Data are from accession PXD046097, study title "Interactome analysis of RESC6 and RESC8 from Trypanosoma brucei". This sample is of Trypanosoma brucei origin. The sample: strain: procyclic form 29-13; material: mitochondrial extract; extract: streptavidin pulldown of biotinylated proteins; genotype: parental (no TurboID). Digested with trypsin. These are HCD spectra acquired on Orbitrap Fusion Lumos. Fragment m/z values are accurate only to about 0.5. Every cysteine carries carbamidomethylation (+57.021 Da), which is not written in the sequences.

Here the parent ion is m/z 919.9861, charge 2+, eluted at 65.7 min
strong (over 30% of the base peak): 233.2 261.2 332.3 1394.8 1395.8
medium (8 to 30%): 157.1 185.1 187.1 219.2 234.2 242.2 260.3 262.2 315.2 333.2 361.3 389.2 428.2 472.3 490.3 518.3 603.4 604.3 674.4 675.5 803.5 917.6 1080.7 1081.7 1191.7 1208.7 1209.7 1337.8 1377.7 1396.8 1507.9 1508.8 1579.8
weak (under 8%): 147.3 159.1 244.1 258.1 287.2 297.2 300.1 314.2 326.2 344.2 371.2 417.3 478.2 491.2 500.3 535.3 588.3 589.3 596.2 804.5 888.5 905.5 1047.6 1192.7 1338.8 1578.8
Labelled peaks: 147.3 [y1]; 233.2 [a2]; 242.2 [y2-H2O]; 260.3 [y2]; 261.2 [b2]; 314.2 [b3-H2O]; 315.2 [b3-NH3]; 332.3 [b3]; 344.2 [y3-NH3]; 361.3 [y3]; 417.3 [a4]; 472.3 [y4-H2O]; 490.3 [y4]; 491.2 [y4 isotope]; 603.4 [y5]; 604.3 [y5 isotope]; 674.4 [y6]; 675.5 [y6 isotope]; 803.5 [y7]; 804.5 [y7 isotope]; 905.5 [b8-NH3]; 917.6 [y8]; 1080.7 [y9]; 1081.7 [y9 isotope]; 1191.7 [y10-NH3]; 1192.7 [y10-NH3 isotope]; 1208.7 [y10]; 1209.7 [y10 isotope]; 1337.8 [y11]; 1338.8 [y11 isotope]; 1377.7 [y12-NH3]; 1394.8 [y12]; 1395.8 [y12 isotope]; 1507.9 [y13]; 1508.8 [y13 isotope]; 1578.8 [y14]; 1579.8 [b14]
Suggested sequence: LFALGEQYNEALETLK (99%)
Modifications: none | Monoisotopic mass: 1837.9462 Da | Mass error: +6.2 ppm | Cleavages seen: 14 of 15 | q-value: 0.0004 | Protein: Tetratricopeptide repeat protein (Tb10.70.5350, Q38C06) | Residues: 803-818